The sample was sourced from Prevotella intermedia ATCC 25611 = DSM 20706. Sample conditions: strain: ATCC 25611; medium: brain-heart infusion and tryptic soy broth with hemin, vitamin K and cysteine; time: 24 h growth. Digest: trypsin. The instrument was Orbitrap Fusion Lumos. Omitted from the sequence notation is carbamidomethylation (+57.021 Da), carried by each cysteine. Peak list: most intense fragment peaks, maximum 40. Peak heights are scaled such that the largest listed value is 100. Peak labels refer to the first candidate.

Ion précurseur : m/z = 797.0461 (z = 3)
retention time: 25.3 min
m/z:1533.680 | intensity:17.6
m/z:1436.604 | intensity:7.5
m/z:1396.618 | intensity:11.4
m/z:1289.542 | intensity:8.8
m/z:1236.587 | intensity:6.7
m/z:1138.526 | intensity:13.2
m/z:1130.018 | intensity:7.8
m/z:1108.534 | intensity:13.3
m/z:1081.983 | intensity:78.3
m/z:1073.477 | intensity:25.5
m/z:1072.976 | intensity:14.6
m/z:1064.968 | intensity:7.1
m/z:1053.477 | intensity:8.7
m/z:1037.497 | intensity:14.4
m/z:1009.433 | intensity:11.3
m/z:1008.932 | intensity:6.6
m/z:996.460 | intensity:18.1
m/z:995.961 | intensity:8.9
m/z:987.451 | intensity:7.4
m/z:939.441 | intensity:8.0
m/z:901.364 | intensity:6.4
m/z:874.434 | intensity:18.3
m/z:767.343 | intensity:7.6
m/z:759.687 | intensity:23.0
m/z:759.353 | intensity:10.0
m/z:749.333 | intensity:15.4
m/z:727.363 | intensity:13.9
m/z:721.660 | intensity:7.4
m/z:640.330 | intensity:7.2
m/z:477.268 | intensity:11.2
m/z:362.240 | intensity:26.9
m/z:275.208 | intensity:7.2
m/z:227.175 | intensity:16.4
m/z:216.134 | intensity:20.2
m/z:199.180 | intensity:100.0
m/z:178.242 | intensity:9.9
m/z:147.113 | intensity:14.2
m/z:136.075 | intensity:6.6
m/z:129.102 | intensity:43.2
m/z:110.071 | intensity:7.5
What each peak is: imm H = 110.071, y1-H2O = 129.102, imm Y = 136.075, y1 = 147.113, a2 = 199.180, int(SK) = 216.134, b2 = 227.175, y2 = 275.208, y3 = 362.240, y4 = 477.268, y5 = 640.330, y18^3 = 721.660, y6 = 727.363, y19^3 = 759.353, y19^3 isotope = 759.687, y12^2 = 767.343, y7 = 874.434, y16-NH3^2 = 987.451, y16^2 = 995.961, y16^2 isotope = 996.460, y8 = 1037.497, y17^2 = 1053.477, y18-H2O^2 = 1072.976, y18-NH3^2 = 1073.477, y18^2 = 1081.983, y9 = 1108.534, y19-NH3^2 = 1130.018, y19^2 = 1138.526, y10 = 1236.587, y11 = 1396.618, y12 = 1533.680
First choice: IIGDNTNKHCQAYFSYDSKK - 99%
Molecular formula: C104H157N29O34S | Precursor error: -0.2 ppm | Explained intensity: 88% | Bonds covered: 16 of 19 | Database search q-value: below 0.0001 | Neutral mass: 2388.116 Da